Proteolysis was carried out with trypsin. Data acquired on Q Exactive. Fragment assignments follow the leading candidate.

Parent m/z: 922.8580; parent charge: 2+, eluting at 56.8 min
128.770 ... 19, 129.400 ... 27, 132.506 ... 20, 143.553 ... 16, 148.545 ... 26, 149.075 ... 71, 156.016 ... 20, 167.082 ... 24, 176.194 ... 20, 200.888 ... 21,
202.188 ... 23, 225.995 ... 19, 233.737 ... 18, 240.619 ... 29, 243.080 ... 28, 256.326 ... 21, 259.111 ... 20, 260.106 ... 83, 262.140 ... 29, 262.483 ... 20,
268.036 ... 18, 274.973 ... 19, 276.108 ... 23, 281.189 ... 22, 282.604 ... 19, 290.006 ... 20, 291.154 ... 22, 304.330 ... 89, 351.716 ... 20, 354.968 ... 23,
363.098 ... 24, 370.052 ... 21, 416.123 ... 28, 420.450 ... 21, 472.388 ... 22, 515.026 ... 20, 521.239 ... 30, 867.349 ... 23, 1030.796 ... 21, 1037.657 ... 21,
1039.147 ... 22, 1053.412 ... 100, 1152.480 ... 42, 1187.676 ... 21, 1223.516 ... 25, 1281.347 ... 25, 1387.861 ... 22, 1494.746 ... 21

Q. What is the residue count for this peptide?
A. It has 15 residues.

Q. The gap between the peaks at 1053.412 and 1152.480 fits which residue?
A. Measured gap 99.068 versus residue mass 99.068: a match to valine (V).

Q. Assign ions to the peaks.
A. y2 +DK = 262.140 | y4 +C(cam)V = 521.239 | y6 +C(cam)W = 867.349 | y8 +GE = 1053.412 | y9 +V = 1152.480 | y10 +A = 1223.516 | b2 +MQ = 260.106 | b2-17 = 243.080 | int. C(cam)DS = 363.098

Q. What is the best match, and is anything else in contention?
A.
- MQC(cam)DSAVGEC(cam)WC(cam)VDK - confident, 99%

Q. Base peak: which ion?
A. That peak, m/z 1053.412, is y8: the last 8 residues (GECWCVDK), charge 1+.

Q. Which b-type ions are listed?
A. b2.

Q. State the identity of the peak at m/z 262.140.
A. m/z 262.140 = y2; the last 2 residues (DK), charge 1+.

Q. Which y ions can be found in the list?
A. y2, y4, y6, y8, y9 and y10.